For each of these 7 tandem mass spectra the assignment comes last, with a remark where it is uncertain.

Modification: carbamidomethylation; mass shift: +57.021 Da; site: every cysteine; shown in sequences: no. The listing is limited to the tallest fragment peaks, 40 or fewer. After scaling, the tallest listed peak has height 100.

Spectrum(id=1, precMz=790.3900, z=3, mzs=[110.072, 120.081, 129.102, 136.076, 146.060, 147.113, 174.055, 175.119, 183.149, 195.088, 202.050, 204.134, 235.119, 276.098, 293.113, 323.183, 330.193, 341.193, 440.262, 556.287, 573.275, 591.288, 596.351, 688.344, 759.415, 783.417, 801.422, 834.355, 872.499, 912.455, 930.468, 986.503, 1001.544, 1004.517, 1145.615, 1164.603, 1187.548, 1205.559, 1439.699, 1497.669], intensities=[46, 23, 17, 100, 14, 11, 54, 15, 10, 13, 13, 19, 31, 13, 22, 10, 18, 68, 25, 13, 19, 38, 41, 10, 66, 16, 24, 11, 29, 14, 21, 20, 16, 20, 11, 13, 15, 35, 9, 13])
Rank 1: HPLNEPLEGW[Dioxidation]YEIYGVVHGK (confidence 90%)
Modifications: dioxidation on W10 | Precursor mass error: -0.3 ppm | Explained intensity: 79% | Stretches of unproven order: H1-P2, L3-E5, G9-W10, G15-V16
Assignments:
147.113 y1
204.134 y2
341.193 y3
440.262 y4
596.351 y6
759.415 y7
872.499 y8
1001.544 y9
1164.603 y10
1439.699 y12
235.119 b2
591.288 b5
688.344 b6
801.422 b7
930.468 b8
1205.559 b10
1497.669 b12
129.102 y1-H2O
323.183 y3-H2O
330.193 b3-H2O
573.275 b5-H2O
783.417 b7-H2O
912.455 b8-H2O
1187.548 b10-H2O
195.088 HG internal
276.098 GW[Dioxidation] internal
293.113 YE internal
110.072 imm H
136.076 imm Y

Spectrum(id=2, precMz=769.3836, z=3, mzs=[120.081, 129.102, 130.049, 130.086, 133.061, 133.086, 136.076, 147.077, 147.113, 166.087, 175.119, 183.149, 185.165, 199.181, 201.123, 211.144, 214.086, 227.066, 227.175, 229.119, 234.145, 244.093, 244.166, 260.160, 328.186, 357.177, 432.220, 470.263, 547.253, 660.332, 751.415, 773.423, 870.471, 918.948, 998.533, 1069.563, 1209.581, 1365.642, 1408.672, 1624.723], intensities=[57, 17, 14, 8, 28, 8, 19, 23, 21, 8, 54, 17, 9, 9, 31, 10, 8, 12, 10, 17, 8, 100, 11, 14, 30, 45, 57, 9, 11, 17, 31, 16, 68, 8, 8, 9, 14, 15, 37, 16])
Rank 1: DQLLVLGDTMLAGAPLLDGAER + a calcium ion in place of two protons (+37.947 Da) (site open) (confidence 90%)
Source protein: Probable pseudouridine-5'-phosphatase (LOC118262816, A0A2H1VEM3) | Location: 94-115
Assignments:
175.119 y1
432.220 y4
547.253 y5
660.332 y6
773.423 y7
870.471 y8
998.533 y10
1069.563 y11
1624.723 y16
918.948 y18²⁺
244.093 b2
357.177 b3
470.263 b4
1365.642 b13
227.066 b2-NH3
183.149 PL-CO internal
199.181 LL-CO internal
201.123 LD-CO internal
211.144 PL internal
227.175 LL internal
229.119 LD internal

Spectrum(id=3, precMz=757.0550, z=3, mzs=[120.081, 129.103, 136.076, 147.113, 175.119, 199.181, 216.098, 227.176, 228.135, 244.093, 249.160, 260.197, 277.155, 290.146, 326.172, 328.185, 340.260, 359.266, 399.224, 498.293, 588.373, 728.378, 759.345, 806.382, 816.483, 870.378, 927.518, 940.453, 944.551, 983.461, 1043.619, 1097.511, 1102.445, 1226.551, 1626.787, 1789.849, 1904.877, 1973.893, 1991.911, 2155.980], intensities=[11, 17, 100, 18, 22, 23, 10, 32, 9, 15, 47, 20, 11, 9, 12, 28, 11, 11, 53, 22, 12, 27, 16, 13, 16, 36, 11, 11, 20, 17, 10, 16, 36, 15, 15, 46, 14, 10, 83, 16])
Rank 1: KEHEM[Oxidation]AQINEVQDITNIIK (confidence 95%)
Modifications: oxidation on M5 | Precursor mass error: +0.5 ppm | Explained intensity: 24% | Source protein: Protein maelstrom homolog isoform X1 (LOC118267391, A0A9R0D225) | Location: 84-102 | Stretches of unproven order: K1-Q7, D13-I14, T15-I17
Assignments:
147.113 y1
260.197 y2
588.373 y5
816.483 y7
944.551 y8
1043.619 y9
870.378 b7
983.461 b8
1097.511 b9
1226.551 b10
129.103 y1-H2O
927.518 y8-NH3
806.382 b7-CH4SO

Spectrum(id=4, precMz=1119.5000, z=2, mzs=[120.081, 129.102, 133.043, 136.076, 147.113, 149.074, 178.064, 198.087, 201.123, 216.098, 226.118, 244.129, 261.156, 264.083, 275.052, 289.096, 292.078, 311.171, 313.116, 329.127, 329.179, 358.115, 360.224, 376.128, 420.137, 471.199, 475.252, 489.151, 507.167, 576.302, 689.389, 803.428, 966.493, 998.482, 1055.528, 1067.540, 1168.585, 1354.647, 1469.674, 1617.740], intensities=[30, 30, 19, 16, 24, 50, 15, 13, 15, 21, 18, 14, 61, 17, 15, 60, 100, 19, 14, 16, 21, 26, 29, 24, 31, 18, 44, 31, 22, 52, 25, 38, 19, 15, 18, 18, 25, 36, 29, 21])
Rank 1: MCQSLFDGETTYNLTDVNK at M+2 (confidence 99%)
Modifications: only the fixed ones | Explained intensity: 76% | Stretches of unproven order: M1-C2, L5-F6, G8-E9
Assignments:
147.113 y1
261.156 y2
360.224 y3
475.252 y4
576.302 y5
689.389 y6
803.428 y7
966.493 y8
1067.540 y9
1168.585 y10
1354.647 y12
1469.674 y13
292.078 b2
420.137 b3
507.167 b4
129.102 y1-H2O
244.129 y2-NH3
264.083 a2
198.087 QS-H2O internal
201.123 SL internal
216.098 QS internal
289.096 CQ internal
358.115 CQS-H2O internal
376.128 CQS internal
120.081 imm F
133.043 imm C(cam)
136.076 imm Y

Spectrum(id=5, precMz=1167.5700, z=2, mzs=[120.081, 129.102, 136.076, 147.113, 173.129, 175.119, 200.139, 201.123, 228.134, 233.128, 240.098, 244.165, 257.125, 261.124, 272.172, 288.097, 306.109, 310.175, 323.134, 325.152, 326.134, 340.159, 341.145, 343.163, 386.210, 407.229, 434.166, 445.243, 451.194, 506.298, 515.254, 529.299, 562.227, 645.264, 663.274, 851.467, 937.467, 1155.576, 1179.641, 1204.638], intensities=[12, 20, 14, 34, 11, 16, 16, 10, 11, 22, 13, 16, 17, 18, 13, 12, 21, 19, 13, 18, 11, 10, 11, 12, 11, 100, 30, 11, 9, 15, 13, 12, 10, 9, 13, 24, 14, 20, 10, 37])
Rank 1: DW[Trp->Kynurenin]QQTEYTVLNTPTFVPYK (confidence 90%)
Modifications: oxidation to kynurenine on W2 | Precursor mass error: +1.7 ppm | Explained intensity: 65% | Source protein: Hemolin (LOC118275568, A0A9R0DWQ6) | Location: 763-781 | Stretches of unproven order: D1-W2, E6-V9, L10-T12, P13-F15
Assignments:
147.113 y1
310.175 y2
407.229 y3
506.298 y4
851.467 y7
1179.641 y10
306.109 b2
434.166 b3
562.227 b4
663.274 b5
129.102 y1-H2O
288.097 b2-H2O
645.264 b5-H2O
173.129 TV-CO internal
200.139 LN-CO internal
201.123 TV internal
228.134 LN internal
233.128 PY-CO internal
257.125 QQ internal
261.124 PY internal
445.243 PTFV internal
120.081 imm F
136.076 imm Y

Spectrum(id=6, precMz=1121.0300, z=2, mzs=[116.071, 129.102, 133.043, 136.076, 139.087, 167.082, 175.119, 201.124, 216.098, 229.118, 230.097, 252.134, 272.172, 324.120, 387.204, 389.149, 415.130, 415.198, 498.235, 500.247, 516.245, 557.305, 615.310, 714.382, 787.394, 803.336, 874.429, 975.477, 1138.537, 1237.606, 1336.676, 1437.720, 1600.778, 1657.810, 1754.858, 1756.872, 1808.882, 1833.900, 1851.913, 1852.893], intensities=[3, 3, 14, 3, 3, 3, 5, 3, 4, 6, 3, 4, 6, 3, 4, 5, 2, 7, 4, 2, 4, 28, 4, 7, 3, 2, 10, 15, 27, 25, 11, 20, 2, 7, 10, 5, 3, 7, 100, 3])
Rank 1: VECPPGYTVVYTSTEPSTPR at M+1 (confidence 99%)
Modifications: only the fixed ones | Explained intensity: 86% | Stretches of unproven order: V1-E2, T14-E15, P16-T18
Assignments:
175.119 y1
272.172 y2
557.305 y5
787.394 y7
874.429 y8
975.477 y9
1138.537 y10
1237.606 y11
1336.676 y12
1437.720 y13
1600.778 y14
1657.810 y15
1754.858 y16
1851.913 y17
229.118 b2
389.149 b3
803.336 b7
1833.900 y17-H2O
201.124 a2
252.134 PPG internal
415.198 PPGY internal
516.245 PPGYT internal
615.310 PPGYTV internal
133.043 imm C(cam)
136.076 imm Y

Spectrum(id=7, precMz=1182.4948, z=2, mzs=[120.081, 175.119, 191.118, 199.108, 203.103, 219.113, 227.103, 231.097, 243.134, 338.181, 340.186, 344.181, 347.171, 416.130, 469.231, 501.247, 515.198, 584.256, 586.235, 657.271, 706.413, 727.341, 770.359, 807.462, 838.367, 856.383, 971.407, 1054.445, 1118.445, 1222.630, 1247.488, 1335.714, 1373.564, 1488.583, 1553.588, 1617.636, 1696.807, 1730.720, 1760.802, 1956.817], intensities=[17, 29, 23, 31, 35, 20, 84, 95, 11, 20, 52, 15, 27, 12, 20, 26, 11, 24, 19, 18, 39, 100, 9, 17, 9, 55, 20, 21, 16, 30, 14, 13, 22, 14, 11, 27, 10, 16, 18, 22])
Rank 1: TELPELEDW[Trp->Kynurenin]EM[Oxidation]DEPEYYR (confidence 80%)
Assignments:
175.119 y1
338.181 y2
501.247 y3
727.341 y5
856.383 y6
971.407 y7
1118.445 y8
1247.488 y9
231.097 b2
344.181 b3
838.367 y6-H2O
1054.445 y8-CH4SO
1373.564 y10-CH4SO
1488.583 y11-CH4SO
1617.636 y12-CH4SO
1730.720 y13-CH4SO
1956.817 y15-CH4SO
203.103 a2
199.108 PE-CO internal
227.103 PE internal
243.134 EL internal
340.186 ELP internal
469.231 ELPE internal
584.256 PELED internal

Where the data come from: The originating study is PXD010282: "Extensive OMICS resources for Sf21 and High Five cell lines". Species listed for the study: Spodoptera frugiperda and Trichoplusia ni. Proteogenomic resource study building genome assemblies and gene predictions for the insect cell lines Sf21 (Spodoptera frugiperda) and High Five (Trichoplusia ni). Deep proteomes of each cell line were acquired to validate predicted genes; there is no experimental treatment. For digestion, trypsin was used. These are deconvoluted peaks, so an ion of higher charge, the precursor included, can appear at its 1+ m/z.